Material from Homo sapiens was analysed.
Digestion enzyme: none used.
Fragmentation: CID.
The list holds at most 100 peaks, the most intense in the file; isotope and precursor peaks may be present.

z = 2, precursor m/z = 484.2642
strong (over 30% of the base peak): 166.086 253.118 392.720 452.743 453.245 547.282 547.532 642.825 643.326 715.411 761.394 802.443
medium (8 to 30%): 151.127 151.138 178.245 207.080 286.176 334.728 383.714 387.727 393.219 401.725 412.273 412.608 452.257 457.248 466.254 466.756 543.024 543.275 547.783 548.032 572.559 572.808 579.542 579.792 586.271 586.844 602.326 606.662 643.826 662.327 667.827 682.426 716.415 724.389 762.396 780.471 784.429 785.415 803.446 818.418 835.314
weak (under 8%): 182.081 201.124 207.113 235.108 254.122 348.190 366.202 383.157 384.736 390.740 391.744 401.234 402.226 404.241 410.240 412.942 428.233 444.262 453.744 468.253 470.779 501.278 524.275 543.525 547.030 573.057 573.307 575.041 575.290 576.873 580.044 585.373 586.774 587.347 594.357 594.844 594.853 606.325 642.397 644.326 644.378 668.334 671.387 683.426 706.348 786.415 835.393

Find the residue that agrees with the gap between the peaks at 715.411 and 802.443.
Gap 87.032: serine (S), residue mass 87.032.

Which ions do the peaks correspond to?
m/z 166.086: y1
m/z 235.108: y2-H2O
m/z 253.118: y2
m/z 254.122: y2 M+1
m/z 348.190: y3-H2O
m/z 366.202: y3
m/z 392.720: b8-H2O++
m/z 393.219: b8-H2O++ M+1
m/z 401.725: b8++
m/z 402.226: b8++ M+1
m/z 501.278: b5
m/z 524.275: y5
m/z 602.326: b6
m/z 715.411: b7
m/z 716.415: b7 M+1
m/z 724.389: y7
m/z 784.429: b8-H2O
m/z 785.415: b8-NH3
m/z 786.415: b8-NH3 M+1
m/z 802.443: b8
m/z 803.446: b8 M+1

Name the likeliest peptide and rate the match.
1. SRLSGTLSF: 99%